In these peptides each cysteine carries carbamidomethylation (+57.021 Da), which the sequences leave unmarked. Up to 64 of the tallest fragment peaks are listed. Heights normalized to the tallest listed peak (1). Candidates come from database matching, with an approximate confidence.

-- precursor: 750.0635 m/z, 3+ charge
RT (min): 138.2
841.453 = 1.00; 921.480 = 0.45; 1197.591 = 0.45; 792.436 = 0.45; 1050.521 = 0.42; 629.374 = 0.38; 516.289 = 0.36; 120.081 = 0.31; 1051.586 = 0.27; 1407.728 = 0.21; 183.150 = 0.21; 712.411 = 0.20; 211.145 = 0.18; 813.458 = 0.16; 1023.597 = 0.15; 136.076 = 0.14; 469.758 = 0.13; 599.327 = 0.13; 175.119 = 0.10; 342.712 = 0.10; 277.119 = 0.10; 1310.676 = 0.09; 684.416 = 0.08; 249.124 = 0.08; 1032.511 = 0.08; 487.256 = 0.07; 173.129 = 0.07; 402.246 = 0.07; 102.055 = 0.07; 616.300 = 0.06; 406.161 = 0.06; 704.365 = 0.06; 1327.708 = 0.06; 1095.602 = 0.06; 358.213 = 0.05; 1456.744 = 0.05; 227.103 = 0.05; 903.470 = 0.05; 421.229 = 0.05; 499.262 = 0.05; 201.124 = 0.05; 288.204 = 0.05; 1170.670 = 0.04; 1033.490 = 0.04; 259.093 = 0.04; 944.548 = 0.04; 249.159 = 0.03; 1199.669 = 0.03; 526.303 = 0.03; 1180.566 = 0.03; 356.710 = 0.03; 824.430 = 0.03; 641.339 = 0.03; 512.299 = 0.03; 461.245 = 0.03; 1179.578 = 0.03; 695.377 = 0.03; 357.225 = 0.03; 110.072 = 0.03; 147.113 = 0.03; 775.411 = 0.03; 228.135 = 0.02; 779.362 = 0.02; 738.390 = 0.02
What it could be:
1. TVRQNLEPLFEQ(deam)YINNLR, high
Modifications: deamidation on Q12 | Precursor error: +1.7 ppm | Matched intensity: 93% | Cleavages seen: 15 of 17 | Measured neutral mass: 2247.169 Da | Order not shown by the fragments: T1-V2, Q4-N5
Matched peaks:
102.055	E immonium
120.081	F immonium
136.076	Y immonium
173.129	a2
175.119	y1
183.150	int(PL-28)
201.124	b2
211.145	int(PL)
227.103	int(EP)
228.135	int(NL)
249.124	int(FE-28)
259.093	int(EQ(deam))
277.119	int(FE)
288.204	y2
356.710	b6(2+)
357.225	b3
358.213	int(PLF)
402.246	y3
406.161	int(FEQ(deam))
421.229	b7(2+)
461.245	y7(2+)
469.758	b8(2+)
487.256	int(EPLF)
499.262	y4-17
516.289	y4
526.303	b9(2+)
599.327	b5
616.300	int(PLFEQ(deam))
629.374	y5
684.416	a6
704.365	y11(2+)
712.411	b6
775.411	y6-17
779.362	int(PLFEQ(deam)Y)
792.436	y6
813.458	a7
824.430	b7-17
841.453	b7
921.480	y7
1023.597	a9
1032.511	y8-18
1033.490	y8-17
1050.521	y8
1051.586	b9
1179.578	y9-18
1180.566	y9-17
1197.591	y9
1310.676	y10
1327.708	b11
1407.728	y11
1456.744	b12

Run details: This sample is of Homo sapiens origin. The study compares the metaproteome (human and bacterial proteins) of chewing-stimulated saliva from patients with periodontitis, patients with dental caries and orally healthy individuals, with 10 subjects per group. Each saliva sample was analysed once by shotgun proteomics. Recorded for this sample: material: stimulated saliva; extract: LysC and trypsin digest; method: nano-LC C18 reversed phase, Q Exactive HF, top12 DDA HCD. Protease: trypsin. Fragmentation type: HCD.